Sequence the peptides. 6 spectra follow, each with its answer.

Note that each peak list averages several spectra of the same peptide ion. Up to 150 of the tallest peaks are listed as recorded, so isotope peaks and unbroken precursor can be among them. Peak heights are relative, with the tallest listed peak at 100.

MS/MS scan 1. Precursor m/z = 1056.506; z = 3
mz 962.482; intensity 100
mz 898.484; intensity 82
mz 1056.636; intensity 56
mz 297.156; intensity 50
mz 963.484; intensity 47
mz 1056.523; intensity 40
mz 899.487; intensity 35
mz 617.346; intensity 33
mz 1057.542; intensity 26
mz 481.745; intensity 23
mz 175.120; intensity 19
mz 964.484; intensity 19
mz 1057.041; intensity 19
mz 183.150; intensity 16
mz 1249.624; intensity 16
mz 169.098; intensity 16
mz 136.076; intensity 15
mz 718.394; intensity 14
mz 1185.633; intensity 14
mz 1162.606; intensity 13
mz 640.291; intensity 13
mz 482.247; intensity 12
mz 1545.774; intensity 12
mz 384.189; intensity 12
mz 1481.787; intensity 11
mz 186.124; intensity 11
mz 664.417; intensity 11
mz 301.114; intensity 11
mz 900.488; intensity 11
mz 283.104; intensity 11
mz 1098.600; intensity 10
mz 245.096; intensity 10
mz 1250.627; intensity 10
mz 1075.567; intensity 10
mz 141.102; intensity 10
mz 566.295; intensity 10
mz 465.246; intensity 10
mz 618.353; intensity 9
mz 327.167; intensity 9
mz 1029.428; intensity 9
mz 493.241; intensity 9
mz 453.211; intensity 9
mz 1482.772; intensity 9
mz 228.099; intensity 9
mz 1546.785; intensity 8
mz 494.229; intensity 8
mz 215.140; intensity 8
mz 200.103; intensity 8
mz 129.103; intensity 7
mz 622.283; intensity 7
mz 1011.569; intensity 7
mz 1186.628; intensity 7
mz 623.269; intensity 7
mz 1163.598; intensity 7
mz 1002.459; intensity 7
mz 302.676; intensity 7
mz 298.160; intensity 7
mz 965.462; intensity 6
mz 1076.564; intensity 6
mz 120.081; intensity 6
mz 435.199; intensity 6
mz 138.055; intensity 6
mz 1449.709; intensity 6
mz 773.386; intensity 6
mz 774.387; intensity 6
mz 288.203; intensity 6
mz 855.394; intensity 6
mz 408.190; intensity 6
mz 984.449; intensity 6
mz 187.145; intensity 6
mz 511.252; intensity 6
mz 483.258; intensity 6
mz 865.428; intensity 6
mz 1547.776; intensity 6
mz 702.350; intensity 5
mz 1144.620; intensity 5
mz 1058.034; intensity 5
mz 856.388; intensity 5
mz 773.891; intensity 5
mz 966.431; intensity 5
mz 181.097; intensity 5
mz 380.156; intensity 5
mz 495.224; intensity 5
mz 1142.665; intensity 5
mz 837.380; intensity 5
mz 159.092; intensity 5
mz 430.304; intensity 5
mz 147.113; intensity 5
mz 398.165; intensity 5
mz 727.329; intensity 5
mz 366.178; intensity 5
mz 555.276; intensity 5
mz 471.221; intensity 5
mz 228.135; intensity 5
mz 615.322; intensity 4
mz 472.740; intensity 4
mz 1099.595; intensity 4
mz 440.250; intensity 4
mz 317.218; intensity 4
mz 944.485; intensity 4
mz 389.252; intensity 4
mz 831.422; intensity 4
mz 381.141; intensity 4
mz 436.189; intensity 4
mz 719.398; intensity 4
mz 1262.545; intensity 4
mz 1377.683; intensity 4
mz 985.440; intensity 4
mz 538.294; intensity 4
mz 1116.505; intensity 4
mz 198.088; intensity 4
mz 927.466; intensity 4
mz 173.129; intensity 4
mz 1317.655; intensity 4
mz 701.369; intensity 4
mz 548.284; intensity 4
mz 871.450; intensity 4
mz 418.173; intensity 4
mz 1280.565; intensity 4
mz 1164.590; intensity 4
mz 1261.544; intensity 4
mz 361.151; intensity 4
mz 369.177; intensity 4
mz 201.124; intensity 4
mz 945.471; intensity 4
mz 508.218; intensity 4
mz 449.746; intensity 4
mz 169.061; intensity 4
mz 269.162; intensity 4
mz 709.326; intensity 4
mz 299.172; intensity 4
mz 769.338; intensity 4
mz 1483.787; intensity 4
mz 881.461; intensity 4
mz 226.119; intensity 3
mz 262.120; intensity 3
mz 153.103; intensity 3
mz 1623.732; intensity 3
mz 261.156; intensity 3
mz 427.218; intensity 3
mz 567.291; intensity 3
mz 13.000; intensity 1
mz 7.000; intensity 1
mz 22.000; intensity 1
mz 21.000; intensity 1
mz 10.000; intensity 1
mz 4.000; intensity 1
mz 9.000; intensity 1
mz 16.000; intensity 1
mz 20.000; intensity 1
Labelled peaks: 175.120 -> y1 +R, 288.203 -> y2 +L, 389.252 -> y3 +T, 617.346 -> y5 +PM, 718.394 -> y6 +T, 865.428 -> y7 +M(+15.99), 962.482 -> y8 +P, 481.745 -> y8^2+, 1075.567 -> y9 +L, 538.294 -> y9^2+, 1162.606 -> y10 +S, 1249.624 -> y11 +S, 1377.683 -> y12 +Q, 1545.774 -> y14 +PA, 773.386 -> y14^2+, 301.114 -> b3 +EGN, 398.165 -> b4 +P, 511.252 -> b5 +I, 640.291 -> b6 +E, 727.329 -> b7 +S, 855.394 -> b8 +Q, 1002.459 -> b9 +F, 1116.505 -> b10 +N, 186.124 -> y3-H2O^2+, 701.369 -> y6-NH3, 898.484 -> y8-CH4SO, 944.485 -> y8-H2O, 945.471 -> y8-NH3, 449.746 -> y8-CH4SO^2+, 472.740 -> y8-H2O^2+, 1011.569 -> y9-CH4SO, 1098.600 -> y10-CH4SO, 1185.633 -> y11-CH4SO, 1481.787 -> y14-CH4SO, 169.061 -> b2-H2O, 283.104 -> b3-H2O, 380.156 -> b4-H2O, 381.141 -> b4-NH3, 493.241 -> b5-H2O, 494.229 -> b5-NH3, 622.283 -> b6-H2O, 623.269 -> b6-NH3, 709.326 -> b7-H2O, 837.380 -> b8-H2O, 984.449 -> b9-H2O, 985.440 -> b9-NH3, 1261.544 -> b11-H2O, 1262.545 -> b11-NH3, 483.258 -> a5, 1056.523 -> parent^3+, 141.102 -> int PA-CO, 169.098 -> int PA, 173.129 -> int SL-CO, 187.145 -> int TL-CO, 200.103 -> int AQ, 201.124 -> int SL, 215.140 -> int TL, 245.096 -> int PM(+15.99), 262.120 -> int FN, 297.156 -> int PAQ, 384.189 -> int PAQS, 427.218 -> int PIES, 471.221 -> int PAQSS, 555.276 -> int PIESQ, 702.350 -> int PIESQF, 120.081 -> imm. F, 136.076 -> imm. Y, 298.160 -> int PAQ M+1, 482.247 -> y8^2+ M+1, 618.353 -> y5 M+1, 719.398 -> y6 M+1, 773.891 -> y14^2+ M+1, 774.387 -> y14^2+ M+2, 856.388 -> b8 M+1, 899.487 -> y8-CH4SO M+1, 900.488 -> y8-CH4SO M+2, 963.484 -> y8 M+1, 964.484 -> y8 M+2, 1076.564 -> y9 M+1, 1099.595 -> y10-CH4SO M+1, 1163.598 -> y10 M+1, 1164.590 -> y10 M+2, 1186.628 -> y11-CH4SO M+1, 1250.627 -> y11 M+1, 1482.772 -> y14-CH4SO M+1, 1483.787 -> y14-CH4SO M+2, 1546.785 -> y14 M+1, 1547.776 -> y14 M+2
Possible peptides:
1) EGNPIESQFNYTLEPAQSSLPM(+15.99)TPMTLR (prob. 99%)
PTMs: oxidation on M22; Monoisotopic mass: 3166.4951 Da

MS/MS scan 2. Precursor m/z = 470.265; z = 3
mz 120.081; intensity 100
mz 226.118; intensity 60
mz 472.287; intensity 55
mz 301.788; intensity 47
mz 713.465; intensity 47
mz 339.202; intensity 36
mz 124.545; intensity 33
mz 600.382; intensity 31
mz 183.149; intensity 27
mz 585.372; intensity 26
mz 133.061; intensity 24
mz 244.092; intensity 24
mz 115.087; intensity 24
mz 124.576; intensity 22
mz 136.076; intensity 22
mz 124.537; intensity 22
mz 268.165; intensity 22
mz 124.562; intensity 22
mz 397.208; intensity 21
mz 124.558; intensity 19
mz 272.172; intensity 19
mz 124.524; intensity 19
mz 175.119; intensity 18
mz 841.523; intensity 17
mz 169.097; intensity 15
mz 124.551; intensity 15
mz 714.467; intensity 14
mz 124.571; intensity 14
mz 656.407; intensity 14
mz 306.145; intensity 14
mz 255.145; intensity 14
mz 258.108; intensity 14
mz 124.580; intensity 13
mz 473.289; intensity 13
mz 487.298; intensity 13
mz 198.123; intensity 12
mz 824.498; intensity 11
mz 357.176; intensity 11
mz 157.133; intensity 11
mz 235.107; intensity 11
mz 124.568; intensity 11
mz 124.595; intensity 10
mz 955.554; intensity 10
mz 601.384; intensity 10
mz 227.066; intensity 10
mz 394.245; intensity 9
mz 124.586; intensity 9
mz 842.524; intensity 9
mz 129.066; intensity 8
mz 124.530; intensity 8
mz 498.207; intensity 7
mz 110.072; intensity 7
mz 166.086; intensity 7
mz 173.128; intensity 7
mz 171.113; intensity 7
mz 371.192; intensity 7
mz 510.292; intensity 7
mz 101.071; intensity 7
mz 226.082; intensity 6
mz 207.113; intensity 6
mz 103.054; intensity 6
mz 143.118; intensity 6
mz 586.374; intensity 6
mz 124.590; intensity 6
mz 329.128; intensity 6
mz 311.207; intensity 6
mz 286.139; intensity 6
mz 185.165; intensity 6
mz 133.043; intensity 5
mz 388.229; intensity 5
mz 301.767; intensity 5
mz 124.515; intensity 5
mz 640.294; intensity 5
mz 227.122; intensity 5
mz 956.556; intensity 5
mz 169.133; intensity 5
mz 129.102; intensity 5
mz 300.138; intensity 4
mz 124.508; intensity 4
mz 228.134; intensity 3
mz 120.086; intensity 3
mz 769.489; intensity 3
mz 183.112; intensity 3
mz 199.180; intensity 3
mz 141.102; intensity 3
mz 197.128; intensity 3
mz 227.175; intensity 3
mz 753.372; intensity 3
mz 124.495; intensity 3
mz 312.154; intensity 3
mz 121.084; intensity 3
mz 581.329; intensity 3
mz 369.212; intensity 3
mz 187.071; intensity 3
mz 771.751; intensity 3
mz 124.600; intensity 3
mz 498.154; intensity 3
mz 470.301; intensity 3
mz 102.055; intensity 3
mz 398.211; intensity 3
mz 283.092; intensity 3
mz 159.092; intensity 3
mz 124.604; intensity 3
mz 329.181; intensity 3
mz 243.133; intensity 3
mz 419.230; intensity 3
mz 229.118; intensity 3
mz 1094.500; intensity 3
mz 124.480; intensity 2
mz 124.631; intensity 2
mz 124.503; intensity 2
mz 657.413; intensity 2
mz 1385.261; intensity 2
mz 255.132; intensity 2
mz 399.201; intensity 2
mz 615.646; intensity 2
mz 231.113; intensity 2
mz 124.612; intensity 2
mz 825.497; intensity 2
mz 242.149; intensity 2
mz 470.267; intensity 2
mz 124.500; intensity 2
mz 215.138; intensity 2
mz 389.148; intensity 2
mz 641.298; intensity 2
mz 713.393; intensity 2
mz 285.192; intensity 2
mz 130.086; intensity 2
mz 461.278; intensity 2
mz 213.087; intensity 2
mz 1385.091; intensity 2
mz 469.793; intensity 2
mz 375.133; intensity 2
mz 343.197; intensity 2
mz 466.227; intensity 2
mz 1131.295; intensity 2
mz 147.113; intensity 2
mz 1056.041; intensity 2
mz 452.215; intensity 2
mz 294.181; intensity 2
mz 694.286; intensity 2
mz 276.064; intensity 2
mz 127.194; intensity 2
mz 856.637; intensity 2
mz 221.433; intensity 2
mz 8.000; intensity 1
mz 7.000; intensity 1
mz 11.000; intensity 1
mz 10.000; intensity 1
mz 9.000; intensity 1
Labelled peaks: 175.119 -> y1 +R, 272.172 -> y2 +P, 472.287 -> y4 +SI, 585.372 -> y5 +L, 656.407 -> y6 +A, 769.489 -> y7 +L, 955.554 -> y9 +GE, 244.092 -> b2 +DQ, 640.294 -> b6, 753.372 -> b7 +L, 255.145 -> y2-NH3, 228.134 -> y4-NH3^2+, 226.082 -> b2-H2O, 227.066 -> b2-NH3, 470.267 -> parent^3+, 101.071 -> imm. Q, 102.055 -> imm. E, 473.289 -> y4 M+1, 586.374 -> y5 M+1, 641.298 -> b6 M+1, 657.413 -> y6 M+1, 956.556 -> y9 M+1
Possible peptides:
1) DQPLGELALSIPR (prob. 99%)
PTMs: none; Monoisotopic mass: 1407.7722 Da

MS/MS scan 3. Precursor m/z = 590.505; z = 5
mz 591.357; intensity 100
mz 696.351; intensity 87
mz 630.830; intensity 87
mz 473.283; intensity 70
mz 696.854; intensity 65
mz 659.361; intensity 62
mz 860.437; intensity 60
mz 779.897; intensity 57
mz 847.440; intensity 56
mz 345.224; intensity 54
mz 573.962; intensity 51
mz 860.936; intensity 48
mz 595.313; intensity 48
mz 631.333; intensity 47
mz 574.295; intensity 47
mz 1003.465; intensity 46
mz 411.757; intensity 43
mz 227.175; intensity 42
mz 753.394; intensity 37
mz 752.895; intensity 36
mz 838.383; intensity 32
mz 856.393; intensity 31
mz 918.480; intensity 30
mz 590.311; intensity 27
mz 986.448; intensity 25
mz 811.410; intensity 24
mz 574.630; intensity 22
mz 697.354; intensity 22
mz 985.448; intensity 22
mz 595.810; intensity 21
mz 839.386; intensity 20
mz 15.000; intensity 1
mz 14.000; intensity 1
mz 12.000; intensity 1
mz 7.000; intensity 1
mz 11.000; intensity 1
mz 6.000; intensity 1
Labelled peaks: 411.757 -> y7^2+, 595.313 -> y10^2+ +HDD, 630.830 -> y11^2+ +A, 696.351 -> y12^2+ +M, 752.895 -> y13^2+ +L, 860.437 -> y16^2+ +GSA, 573.962 -> y16^3+, 856.393 -> b8, 1003.465 -> b9 +F, 779.897 -> y14-NH3^2+, 838.383 -> b8-H2O, 985.448 -> b9-H2O, 227.175 -> int LI, 574.295 -> y16^3+ M+1, 574.630 -> y16^3+ M+2, 595.810 -> y10^2+ M+1, 631.333 -> y11^2+ M+1, 696.854 -> y12^2+ M+1, 697.354 -> y12^2+ M+2, 753.394 -> y13^2+ M+1, 839.386 -> b8-H2O M+1, 860.936 -> y16^2+ M+1, 986.448 -> b9-H2O M+1
Possible peptides:
1) ELSHFANGFLIGSALMAHDDLHAAVRR (prob. 90%)
PTMs: none; Monoisotopic mass: 2947.4875 Da

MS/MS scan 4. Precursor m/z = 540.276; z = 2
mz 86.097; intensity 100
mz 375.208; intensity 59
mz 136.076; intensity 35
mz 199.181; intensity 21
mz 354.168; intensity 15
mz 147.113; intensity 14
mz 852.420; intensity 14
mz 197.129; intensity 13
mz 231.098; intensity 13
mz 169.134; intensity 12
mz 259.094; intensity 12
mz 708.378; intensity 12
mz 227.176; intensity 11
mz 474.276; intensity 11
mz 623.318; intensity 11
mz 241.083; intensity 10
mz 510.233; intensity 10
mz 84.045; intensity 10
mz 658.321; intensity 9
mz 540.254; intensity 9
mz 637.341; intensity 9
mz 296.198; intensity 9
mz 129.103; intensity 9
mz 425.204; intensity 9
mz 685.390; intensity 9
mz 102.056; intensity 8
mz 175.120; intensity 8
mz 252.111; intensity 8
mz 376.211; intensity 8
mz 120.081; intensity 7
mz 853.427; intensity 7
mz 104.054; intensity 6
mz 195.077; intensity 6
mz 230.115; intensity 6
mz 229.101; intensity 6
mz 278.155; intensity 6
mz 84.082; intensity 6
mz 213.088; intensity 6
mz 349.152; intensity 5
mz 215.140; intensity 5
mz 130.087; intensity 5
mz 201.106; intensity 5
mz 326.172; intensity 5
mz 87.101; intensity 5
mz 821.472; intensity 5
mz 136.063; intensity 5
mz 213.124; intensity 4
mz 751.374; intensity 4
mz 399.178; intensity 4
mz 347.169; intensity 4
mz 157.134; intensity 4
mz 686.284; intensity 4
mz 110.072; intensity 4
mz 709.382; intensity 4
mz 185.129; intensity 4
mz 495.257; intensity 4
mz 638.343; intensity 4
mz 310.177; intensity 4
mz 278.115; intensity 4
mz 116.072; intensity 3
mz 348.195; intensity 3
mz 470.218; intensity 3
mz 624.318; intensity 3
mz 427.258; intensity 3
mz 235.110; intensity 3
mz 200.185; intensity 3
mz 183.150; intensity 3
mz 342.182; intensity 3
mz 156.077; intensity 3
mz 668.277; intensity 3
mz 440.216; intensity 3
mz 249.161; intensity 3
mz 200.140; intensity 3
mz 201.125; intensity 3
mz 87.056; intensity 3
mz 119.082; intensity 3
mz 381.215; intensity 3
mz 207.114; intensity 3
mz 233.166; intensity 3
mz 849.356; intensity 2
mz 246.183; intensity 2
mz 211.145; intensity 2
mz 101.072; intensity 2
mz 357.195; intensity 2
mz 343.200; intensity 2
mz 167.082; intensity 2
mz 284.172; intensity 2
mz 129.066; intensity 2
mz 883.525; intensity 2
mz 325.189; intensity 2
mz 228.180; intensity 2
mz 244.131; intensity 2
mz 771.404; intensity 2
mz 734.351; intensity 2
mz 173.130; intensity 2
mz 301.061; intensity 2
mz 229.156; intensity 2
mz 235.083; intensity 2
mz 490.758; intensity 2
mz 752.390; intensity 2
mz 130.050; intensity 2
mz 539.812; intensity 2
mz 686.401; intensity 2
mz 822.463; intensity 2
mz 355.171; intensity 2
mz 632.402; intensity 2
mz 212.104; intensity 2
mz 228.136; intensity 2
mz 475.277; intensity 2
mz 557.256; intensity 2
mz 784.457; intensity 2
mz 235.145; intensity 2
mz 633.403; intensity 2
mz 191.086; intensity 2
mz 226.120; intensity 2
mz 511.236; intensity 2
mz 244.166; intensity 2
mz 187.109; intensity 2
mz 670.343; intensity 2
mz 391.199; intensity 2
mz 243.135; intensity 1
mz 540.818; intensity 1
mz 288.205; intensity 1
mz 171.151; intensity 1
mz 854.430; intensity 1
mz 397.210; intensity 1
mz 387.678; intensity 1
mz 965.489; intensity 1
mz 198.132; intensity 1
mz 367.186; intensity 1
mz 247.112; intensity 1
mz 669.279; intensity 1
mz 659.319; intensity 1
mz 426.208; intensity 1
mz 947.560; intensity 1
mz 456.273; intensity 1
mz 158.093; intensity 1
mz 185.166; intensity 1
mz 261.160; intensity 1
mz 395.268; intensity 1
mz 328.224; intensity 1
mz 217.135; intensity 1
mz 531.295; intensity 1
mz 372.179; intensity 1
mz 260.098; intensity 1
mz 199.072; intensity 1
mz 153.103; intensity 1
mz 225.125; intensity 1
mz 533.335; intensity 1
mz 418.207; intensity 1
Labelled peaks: 147.113 -> y1 +K, 278.155 -> y2 +M, 375.208 -> y3 +P, 474.276 -> y4 +V, 637.341 -> y5 +Y, 708.378 -> y6 +A, 259.094 -> b2 +EE, 372.179 -> b3 +L, 129.103 -> y1-H2O, 130.087 -> y1-NH3, 357.195 -> y3-H2O, 456.273 -> y4-H2O, 241.083 -> b2-H2O, 354.168 -> b3-H2O, 425.204 -> b4-H2O, 102.056 -> a1, 231.098 -> a2, 157.134 -> int LA-CO, 169.134 -> int VP-CO, 185.129 -> int LA, 197.129 -> int VP, 201.106 -> int PM-CO, 207.114 -> int AY-CO, 215.140 -> int EL-CO, 225.125 -> int EL-H2O, 229.101 -> int PM, 235.110 -> int AY, 243.135 -> int EL, 348.195 -> int LAY, 84.045 -> imm. E-H2O, 84.082 -> imm. K-NH3, 86.097 -> imm. L/I, 104.054 -> imm. M, 136.076 -> imm. Y, 87.101 -> imm. L/I M+1, 198.132 -> int VP M+1, 260.098 -> b2 M+1, 355.171 -> b3-H2O M+1, 376.211 -> y3 M+1, 426.208 -> b4-H2O M+1, 475.277 -> y4 M+1, 638.343 -> y5 M+1, 709.382 -> y6 M+1
Possible peptides:
1) EELAYVPMK (prob. 99%)
PTMs: none; Monoisotopic mass: 1078.5369 Da

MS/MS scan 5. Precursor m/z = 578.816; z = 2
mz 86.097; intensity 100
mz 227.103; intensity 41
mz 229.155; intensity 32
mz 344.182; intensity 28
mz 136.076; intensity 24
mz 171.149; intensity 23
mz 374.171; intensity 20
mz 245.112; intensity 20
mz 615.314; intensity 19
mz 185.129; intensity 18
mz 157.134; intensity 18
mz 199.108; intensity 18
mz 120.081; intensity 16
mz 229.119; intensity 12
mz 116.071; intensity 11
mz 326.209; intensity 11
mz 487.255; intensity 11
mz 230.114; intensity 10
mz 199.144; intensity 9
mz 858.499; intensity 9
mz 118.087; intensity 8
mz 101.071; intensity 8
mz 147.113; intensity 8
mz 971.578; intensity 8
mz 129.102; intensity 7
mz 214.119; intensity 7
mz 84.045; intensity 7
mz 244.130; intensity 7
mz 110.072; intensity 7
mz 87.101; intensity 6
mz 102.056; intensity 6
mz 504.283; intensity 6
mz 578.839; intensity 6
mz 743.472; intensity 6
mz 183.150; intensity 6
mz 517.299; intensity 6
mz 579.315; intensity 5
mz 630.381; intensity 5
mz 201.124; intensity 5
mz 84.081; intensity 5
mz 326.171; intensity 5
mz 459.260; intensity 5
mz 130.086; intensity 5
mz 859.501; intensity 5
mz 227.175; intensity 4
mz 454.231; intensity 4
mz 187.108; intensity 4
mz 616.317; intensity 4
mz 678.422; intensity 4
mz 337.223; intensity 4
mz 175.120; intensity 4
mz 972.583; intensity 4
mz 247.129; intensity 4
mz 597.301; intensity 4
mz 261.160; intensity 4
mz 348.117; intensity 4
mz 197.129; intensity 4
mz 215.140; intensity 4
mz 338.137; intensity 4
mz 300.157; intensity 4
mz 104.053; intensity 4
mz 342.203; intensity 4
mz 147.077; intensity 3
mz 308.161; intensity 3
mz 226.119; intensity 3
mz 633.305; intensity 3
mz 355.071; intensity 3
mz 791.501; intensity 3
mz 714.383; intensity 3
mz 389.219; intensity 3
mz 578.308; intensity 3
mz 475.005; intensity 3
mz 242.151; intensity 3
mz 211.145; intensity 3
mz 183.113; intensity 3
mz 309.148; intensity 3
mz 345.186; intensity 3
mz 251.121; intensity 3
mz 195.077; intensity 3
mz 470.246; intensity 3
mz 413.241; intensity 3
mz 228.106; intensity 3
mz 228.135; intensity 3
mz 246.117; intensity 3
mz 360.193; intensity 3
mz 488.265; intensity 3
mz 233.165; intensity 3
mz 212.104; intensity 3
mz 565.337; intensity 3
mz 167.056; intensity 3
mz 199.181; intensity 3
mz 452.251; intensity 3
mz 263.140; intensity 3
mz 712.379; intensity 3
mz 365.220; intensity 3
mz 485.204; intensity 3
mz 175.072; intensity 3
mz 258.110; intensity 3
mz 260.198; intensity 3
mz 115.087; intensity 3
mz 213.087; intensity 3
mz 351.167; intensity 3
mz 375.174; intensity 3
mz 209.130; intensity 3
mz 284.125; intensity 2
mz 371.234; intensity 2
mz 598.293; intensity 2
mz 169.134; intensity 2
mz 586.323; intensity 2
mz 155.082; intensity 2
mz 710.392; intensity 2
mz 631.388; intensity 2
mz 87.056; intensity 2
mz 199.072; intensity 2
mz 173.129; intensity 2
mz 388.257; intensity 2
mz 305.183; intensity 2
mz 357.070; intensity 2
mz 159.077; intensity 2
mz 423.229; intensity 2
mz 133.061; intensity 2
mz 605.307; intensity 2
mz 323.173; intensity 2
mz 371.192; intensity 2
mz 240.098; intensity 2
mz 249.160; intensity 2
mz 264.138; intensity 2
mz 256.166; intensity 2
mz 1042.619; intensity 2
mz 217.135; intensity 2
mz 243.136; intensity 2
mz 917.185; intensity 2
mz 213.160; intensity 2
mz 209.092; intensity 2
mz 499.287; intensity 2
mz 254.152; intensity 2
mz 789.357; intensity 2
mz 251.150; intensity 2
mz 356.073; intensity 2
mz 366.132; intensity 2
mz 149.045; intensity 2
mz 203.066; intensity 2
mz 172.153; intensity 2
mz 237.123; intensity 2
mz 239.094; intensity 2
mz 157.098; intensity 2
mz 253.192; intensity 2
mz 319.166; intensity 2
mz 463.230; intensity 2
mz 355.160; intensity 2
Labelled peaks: 147.113 -> y1 +K, 305.183 -> y3 +SA, 452.251 -> y4 +F, 565.337 -> y5 +L, 678.422 -> y6 +L, 791.501 -> y7 +L, 203.066 -> b2 +DS, 366.132 -> b3 +Y, 129.102 -> y1-H2O, 130.086 -> y1-NH3, 201.124 -> y2-NH3, 348.117 -> b3-H2O, 175.072 -> a2, 338.137 -> a3, 84.081 -> imm. K-NH3, 86.097 -> imm. L/I, 120.081 -> imm. F, 136.076 -> imm. Y, 87.101 -> imm. L/I M+1
Possible peptides:
1) DSYLLLFSAK (prob. 99%)
PTMs: none; Monoisotopic mass: 1155.6176 Da

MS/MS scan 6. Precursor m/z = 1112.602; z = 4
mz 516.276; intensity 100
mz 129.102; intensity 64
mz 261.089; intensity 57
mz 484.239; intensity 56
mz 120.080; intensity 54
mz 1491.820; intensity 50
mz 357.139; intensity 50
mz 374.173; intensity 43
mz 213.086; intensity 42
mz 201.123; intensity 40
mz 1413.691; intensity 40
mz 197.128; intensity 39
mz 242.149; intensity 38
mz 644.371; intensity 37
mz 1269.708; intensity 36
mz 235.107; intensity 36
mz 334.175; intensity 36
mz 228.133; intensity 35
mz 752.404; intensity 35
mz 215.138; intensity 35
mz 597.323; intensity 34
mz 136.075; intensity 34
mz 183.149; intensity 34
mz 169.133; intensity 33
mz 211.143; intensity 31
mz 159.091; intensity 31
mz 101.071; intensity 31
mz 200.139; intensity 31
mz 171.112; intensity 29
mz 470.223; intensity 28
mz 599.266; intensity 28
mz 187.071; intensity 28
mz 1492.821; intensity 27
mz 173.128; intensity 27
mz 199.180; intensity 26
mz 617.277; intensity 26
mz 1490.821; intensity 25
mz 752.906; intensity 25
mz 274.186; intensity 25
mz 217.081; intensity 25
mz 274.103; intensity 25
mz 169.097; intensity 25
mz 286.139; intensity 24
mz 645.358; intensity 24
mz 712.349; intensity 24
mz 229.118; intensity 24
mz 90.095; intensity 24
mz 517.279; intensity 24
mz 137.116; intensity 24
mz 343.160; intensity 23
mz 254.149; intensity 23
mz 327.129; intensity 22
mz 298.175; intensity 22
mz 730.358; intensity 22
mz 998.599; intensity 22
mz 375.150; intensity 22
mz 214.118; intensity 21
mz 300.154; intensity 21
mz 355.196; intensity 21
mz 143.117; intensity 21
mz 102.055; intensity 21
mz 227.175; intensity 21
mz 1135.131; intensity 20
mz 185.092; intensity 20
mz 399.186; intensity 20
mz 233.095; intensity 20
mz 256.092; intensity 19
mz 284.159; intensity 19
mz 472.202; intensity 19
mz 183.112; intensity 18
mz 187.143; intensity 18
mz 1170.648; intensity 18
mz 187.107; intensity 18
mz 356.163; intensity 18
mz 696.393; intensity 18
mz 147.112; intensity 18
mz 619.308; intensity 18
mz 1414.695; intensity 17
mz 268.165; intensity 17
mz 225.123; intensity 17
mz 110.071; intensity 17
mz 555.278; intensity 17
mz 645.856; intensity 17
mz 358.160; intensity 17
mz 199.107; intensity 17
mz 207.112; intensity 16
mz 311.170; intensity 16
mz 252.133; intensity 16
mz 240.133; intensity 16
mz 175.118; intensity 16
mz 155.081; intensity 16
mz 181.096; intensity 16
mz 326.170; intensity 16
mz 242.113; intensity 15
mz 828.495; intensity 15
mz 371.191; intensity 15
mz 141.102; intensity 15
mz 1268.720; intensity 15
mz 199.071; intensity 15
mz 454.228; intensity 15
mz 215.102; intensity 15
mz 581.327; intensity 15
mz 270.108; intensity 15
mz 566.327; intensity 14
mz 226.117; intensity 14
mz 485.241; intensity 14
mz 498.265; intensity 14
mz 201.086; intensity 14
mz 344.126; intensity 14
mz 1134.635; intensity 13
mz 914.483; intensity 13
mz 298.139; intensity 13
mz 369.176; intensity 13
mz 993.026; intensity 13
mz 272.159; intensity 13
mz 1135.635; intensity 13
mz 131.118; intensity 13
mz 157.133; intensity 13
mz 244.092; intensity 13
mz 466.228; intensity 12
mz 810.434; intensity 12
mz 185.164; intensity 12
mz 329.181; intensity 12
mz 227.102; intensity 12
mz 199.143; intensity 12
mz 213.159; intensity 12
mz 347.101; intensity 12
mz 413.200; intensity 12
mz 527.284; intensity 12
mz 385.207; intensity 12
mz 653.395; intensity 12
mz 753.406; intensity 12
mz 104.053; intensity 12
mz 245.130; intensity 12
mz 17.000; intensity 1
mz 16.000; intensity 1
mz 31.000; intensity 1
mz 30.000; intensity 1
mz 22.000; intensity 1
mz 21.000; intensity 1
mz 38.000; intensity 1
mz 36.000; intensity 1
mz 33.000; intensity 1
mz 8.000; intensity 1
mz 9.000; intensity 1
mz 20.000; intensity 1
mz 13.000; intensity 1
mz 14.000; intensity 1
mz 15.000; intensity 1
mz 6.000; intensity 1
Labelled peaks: 147.112 -> y1 +K, 516.276 -> y5, 644.371 -> y6 +K, 828.495 -> y8 +AI, 998.599 -> y10 +GI, 1170.648 -> y12 +GD, 1269.708 -> y13 +V, 1134.635 -> y22^2+, 217.081 -> b2 +DT, 274.103 -> b3 +G, 375.150 -> b4 +T, 617.277 -> b6 +IE, 730.358 -> b7 +I, 914.483 -> b9 +IA, 129.102 -> y1-H2O, 498.265 -> y5-H2O, 199.071 -> b2-H2O, 256.092 -> b3-H2O, 357.139 -> b4-H2O, 470.223 -> b5-H2O, 599.266 -> b6-H2O, 712.349 -> b7-H2O, 242.149 -> int GIA, 254.149 -> int GTI-H2O, 272.159 -> int GTI, 286.139 -> int DGI, 298.175 -> int PLS, 300.154 -> int GEI, 311.170 -> int AEK-H2O, 329.181 -> int AEK, 343.160 -> int GDGI, 355.196 -> int PLSG, 358.160 -> int IED, 385.207 -> int IVGD, 472.202 -> int NIED, 484.239 -> int PLSGE, 597.323 -> int PLSGEI, 102.055 -> imm. E, 120.080 -> imm. F, 485.241 -> int PLSGE M+1, 517.279 -> y5 M+1, 1135.131 -> y22^2+ M+1, 1135.635 -> y22^2+ M+2
Possible peptides:
1) DTGTIEIIAPLSGEIVNIEDVPDVVFAEKIVGDGIAIKPTGNK (prob. 90%)
PTMs: none; Monoisotopic mass: 4446.3785 Da

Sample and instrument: Source species: Escherichia coli. Acquired with HCD fragmentation.